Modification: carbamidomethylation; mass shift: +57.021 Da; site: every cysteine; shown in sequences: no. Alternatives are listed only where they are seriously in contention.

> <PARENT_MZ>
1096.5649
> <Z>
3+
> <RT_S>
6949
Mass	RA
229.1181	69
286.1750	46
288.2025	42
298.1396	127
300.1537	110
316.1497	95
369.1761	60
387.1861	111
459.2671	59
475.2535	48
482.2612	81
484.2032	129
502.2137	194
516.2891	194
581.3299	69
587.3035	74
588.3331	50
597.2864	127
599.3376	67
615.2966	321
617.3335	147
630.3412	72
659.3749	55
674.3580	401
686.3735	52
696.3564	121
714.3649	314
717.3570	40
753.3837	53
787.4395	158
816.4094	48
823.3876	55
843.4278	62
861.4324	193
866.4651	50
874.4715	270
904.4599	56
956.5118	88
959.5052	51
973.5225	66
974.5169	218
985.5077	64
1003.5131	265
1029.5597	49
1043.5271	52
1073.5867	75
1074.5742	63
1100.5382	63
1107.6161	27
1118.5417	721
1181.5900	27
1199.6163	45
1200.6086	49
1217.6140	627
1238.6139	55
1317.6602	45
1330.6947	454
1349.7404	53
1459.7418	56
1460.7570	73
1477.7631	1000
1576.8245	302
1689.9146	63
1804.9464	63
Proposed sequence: VHFPISCQKDSLADLVFLVDESLGTGGNLR
P(correct): 0.99
Monoisotopic mass: 3286.6656 Da
Backbone bonds with an ion: 15 of 29
From protein: Collagen alpha-5(VI) chain (COL6A5, A8TX70)
Residues: 223-252
Organism: Homo sapiens
Ions assigned: y2 = 288.20 | y4 = 459.27 | y5 = 516.29 | y6 = 617.33 | y7 = 674.36 | y8 = 787.44 | y9 = 874.47 | y10 = 1003.51 | y11 = 1118.54 | y12 = 1217.61 | y13 = 1330.69 | y14 = 1477.76 | y15 = 1576.82 | y16 = 1689.91 | y17 = 1804.95 | y10-H2O = 985.51 | y11-H2O = 1100.54 | y14-H2O = 1459.74 | b7-H2O = 823.39 | DL internal = 229.12 | DSL-H2O internal = 298.14 | LAD internal = 300.15 | DSL internal = 316.15 | DSLA internal = 387.19 | DLVF internal = 475.25 | y14-H2O 13C = 1460.76

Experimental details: Organism: Homo sapiens. Recorded for this sample: material: lung tissue; clinical group: lung adenocarcinoma tumor; method: nanoLC-MS/MS, Q Exactive Plus, data-dependent, label-free. Fragmentation method: HCD.